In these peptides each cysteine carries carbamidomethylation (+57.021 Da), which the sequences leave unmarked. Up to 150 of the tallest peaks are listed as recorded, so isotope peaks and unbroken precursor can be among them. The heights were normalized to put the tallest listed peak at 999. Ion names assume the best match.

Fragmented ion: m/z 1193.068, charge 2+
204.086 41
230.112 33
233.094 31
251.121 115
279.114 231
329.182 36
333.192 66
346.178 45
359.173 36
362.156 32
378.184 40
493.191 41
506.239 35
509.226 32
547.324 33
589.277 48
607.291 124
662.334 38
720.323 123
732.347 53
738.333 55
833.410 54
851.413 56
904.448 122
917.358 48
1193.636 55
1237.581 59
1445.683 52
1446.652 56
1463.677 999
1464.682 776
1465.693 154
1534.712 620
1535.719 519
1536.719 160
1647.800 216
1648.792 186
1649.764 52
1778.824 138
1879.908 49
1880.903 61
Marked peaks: 333.192 y2, 547.324 y4, 904.448 y7, 1237.581 y10, 1463.677 y12, 732.347 y12²⁺, 1534.712 y13, 1647.800 y14, 1778.824 y15, 1879.908 y16, 279.114 b2, 378.184 b3, 506.239 b4, 607.291 b5, 738.333 b6, 851.413 b7, 1445.683 y12-H2O, 1446.652 y12-NH3, 589.277 b5-H2O, 720.323 b6-H2O, 833.410 b7-H2O, 251.121 a2, 230.112 int. QT, 233.094 int. TM, 329.182 int. VQT, 346.178 int. TMI, 359.173 int. MVQ, 1464.682 y12 M+1, 1465.693 y12 M+2, 1535.719 y13 M+1, 1536.719 y13 M+2, 1648.792 y14 M+1, 1880.903 y16 M+1
Peptide matches:
- FMVQTMIAPEGEFNQDTLWK: 0.99
Modifications: none
Molecular formula: C108H161N25O32S2
Theoretical neutral mass: 2384.1181 Da
Share of listed intensity explained: 94%
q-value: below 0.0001
Measured neutral mass: 2384.121 Da

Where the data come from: Material from Nezara viridula was analysed. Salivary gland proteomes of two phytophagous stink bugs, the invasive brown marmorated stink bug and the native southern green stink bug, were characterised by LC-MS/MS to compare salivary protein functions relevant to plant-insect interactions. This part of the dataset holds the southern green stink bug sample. The sample: material: salivary glands; sex and stage: mature female; extract: soluble protein extract, trypsin digest. Digested with trypsin. Tandem mass spectra were obtained on Q Exactive Plus.